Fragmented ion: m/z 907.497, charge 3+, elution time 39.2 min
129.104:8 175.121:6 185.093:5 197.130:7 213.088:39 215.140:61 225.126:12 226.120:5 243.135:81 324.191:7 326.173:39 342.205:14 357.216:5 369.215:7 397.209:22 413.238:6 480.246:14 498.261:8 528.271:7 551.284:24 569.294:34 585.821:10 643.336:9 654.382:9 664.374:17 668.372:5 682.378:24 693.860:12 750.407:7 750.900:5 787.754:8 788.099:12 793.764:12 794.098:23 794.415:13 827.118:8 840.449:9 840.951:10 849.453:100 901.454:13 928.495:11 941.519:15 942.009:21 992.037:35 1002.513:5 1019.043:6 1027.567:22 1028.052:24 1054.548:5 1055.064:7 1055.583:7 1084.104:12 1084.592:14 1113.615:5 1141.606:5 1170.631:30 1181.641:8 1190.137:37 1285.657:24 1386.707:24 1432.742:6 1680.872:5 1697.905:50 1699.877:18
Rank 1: EIVPDLATALPTITN[Deamidated]GGKTYTFQLR (very high)
Modified residues: deamidation on N15 | Molecular formula: C123H198N30O39 | Explained intensity: 76% | Cleavages seen: 16 of 24 | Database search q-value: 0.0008 | Protein match: Heme-binding protein A (DEACI_2838, A0A8S0Y3K4) | Position in protein: 94-118 | Precursor neutral mass: 2719.469 Da | Order taken from the database: E1-I2, A9-L10, P11-T12, G17-K18, T19-Y20, T21-L24
Peak assignments:
ion	m/z
y1	175.121
y5	664.374
y7	928.495
y9	1113.615
y10	1170.631
y10^2	585.821
y11	1285.657
y11^2	643.336
y12	1386.707
y12^2	693.860
y13^2	750.407
y15	1697.905
y15^2	849.453
y17^2	941.519
y18^2	992.037
y19^2	1027.567
y20^2	1084.104
y21^2	1141.606
y22^2	1190.137
y22^3	793.764
b2	243.135
b3	342.205
y15-NH3	1680.872
y15-H2O^2	840.449
y15-NH3^2	840.951
y19-NH3^2	1019.043
y22-NH3^2	1181.641
b2-H2O	225.126
b3-H2O	324.191
a2	215.140
int. PD-CO	185.093
int. VP	197.130
int. PD	213.088
int. PDL	326.173
int. LATA	357.216
int. PDLA	397.209
int. PDLAT	498.261
int. PTITN[Deamidated]	528.271
int. PDLATA	569.294
y22^3 isotope	794.098

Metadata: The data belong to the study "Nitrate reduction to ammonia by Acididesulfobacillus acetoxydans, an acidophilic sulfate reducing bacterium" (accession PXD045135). The sample analysed here came from Acididesulfobacillus acetoxydans. Protease used: trypsin. For these measurements the instrument was Orbitrap Exploris 480 and fragmentation was done by HCD.